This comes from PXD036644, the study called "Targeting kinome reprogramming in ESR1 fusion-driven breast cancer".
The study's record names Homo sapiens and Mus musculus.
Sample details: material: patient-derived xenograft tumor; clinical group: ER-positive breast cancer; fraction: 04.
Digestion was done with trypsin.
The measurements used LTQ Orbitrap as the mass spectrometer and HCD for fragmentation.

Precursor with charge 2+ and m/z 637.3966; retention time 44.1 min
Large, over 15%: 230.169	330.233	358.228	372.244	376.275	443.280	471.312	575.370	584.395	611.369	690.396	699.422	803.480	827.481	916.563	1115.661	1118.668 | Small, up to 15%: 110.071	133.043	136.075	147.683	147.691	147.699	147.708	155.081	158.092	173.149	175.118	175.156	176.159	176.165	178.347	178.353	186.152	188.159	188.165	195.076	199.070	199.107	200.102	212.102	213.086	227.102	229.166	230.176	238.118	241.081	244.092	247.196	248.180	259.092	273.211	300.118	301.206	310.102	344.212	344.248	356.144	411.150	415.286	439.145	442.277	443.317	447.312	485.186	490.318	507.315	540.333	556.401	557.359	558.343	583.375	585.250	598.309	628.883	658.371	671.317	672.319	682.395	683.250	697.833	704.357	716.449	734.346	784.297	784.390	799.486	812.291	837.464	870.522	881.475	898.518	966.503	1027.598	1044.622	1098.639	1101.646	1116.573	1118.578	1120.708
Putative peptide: [TMT6plex]-QLIDQAK[TMT6plex] (confidence 99%)
Mods: a TMT 6/10/11-plex tag on the N-terminus and a TMT 6/10/11-plex tag on K7
Monoisotopic mass: 1272.7807 Da
Mass error: -1.6 ppm
Explained intensity: 54%
Bonds covered: 6 of 6
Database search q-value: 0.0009
Protein: Copper homeostasis protein cutC homolog (Cutc, Q9D8X1)
Position in protein: 186-192
Taxon: Mus musculus
Residues the ladder does not order: none
Interpreted peaks: 200.102 = internal-QA; 230.169 = cleaved tag; 244.092 = internal-DQ; 330.233 = a1; 358.228 = b1; 376.275 = y1; 443.317 = a2; 447.312 = y2; 471.312 = b2; 556.401 = a3; 557.359 = y3-H2O; 558.343 = y3-NH3; 575.370 = y3; 584.395 = b3; 628.883 = prec-NH3^2; 682.395 = b4-NH3; 690.396 = y4; 699.422 = b4; 799.486 = a5; 803.480 = y5; 827.481 = b5; 870.522 = a6; 898.518 = b6; 916.563 = y6